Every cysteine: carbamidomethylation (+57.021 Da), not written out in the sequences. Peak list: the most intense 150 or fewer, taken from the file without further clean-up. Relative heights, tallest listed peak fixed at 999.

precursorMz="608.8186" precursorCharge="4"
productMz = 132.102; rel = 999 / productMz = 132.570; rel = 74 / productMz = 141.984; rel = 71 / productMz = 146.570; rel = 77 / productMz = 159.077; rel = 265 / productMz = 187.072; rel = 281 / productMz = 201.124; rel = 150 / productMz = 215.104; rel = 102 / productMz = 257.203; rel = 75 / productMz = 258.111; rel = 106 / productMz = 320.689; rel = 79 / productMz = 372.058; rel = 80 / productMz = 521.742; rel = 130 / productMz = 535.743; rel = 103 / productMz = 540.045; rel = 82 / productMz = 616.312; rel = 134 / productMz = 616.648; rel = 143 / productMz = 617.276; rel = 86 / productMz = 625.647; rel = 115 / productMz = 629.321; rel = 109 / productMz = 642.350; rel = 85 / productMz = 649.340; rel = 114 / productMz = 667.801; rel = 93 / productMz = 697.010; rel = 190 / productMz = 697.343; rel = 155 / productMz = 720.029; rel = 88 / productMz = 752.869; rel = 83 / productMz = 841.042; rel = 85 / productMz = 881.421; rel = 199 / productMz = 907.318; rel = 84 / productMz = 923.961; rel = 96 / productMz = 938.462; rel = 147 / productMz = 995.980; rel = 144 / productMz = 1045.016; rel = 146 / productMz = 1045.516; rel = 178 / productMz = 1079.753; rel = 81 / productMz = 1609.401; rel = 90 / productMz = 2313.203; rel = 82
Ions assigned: 132.10 = y1, 159.08 = a2, 187.07 = b2, 215.10 = int. VD, 258.11 = b3, 535.74 = b10++, 617.28 = b11++, 625.65 = b17+++, 667.80 = b12++, 697.01 = b19+++, 697.34 = b19+++ M+1, 881.42 = b16++, 1045.02 = b19++, 1045.52 = b19++ M+1
Sequence: DAANNYARGHYTIGKEIVDLVL [90%]
Calculated monoisotopic mass: 2431.2496 Da | Intensity explained: 56% | Bond coverage: 9 of 21 | Measured neutral mass: 2431.245 Da

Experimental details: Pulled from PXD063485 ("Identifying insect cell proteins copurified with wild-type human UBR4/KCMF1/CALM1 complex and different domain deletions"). Species sampled: Trichoplusia ni. Experimental condition: strain: High Five cells; material: purified recombinant human UBR4/KCMF1/CALM1 complex with copurified insect proteins; extract: HisTrap affinity and size-exclusion purification. Digestion enzyme: Asp-N. Run on Orbitrap Exploris 480, fragmented with HCD.